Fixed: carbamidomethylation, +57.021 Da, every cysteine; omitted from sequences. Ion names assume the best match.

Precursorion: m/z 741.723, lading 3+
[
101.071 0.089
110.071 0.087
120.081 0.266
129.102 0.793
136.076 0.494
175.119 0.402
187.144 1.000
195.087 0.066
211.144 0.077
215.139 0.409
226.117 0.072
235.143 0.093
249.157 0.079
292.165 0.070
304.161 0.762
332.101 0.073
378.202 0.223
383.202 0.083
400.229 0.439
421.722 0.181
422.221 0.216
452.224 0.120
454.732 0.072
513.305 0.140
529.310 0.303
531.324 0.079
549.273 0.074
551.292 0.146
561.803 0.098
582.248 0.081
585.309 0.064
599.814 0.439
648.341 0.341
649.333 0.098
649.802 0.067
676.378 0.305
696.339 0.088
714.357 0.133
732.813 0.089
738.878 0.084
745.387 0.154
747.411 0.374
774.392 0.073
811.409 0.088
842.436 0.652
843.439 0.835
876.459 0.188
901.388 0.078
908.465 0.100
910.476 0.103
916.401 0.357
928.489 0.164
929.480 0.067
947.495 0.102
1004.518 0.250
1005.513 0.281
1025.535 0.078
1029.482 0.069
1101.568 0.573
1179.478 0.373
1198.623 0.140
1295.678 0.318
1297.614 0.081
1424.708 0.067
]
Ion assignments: [(175.119, "y1+"), (400.229, "y3+"), (676.378, "y5+"), (747.411, "y6+"), (876.459, "y7+"), (947.495, "y8+"), (1004.518, "y9+"), (1101.568, "y10+"), (551.292, "y10++"), (1198.623, "y11+"), (599.814, "y11++"), (1295.678, "y12+"), (648.341, "y12++"), (1424.708, "y13+"), (215.139, "b2+"), (378.202, "b3+"), (928.489, "b8+"), (1025.535, "b9+"), (561.803, "b10++"), (738.878, "b14++"), (774.392, "b15++"), (383.202, "y3-NH3+"), (929.480, "y8-H2O+"), (910.476, "b8-H2O+"), (187.144, "a2+"), (195.087, "internal-GH"), (211.144, "internal-IP"), (226.117, "internal-PQ"), (292.165, "internal-PPP"), (452.224, "internal-GHKE"), (101.071, "immonium Q"), (110.071, "immonium H"), (136.076, "immonium Y"), (1005.513, "y9+ isotope")]
Assignment: TIYVGHKEPPPGAEAYIPQR
P(correct): 0.99
Runners-up: none in contention
PTMs: none; Theoretical neutral mass: 2222.1484 Da; Matched intensity: 54%; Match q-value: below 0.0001

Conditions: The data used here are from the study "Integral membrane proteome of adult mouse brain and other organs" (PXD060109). Organism(s): Mus musculus. Enzyme used for proteolysis: trypsin.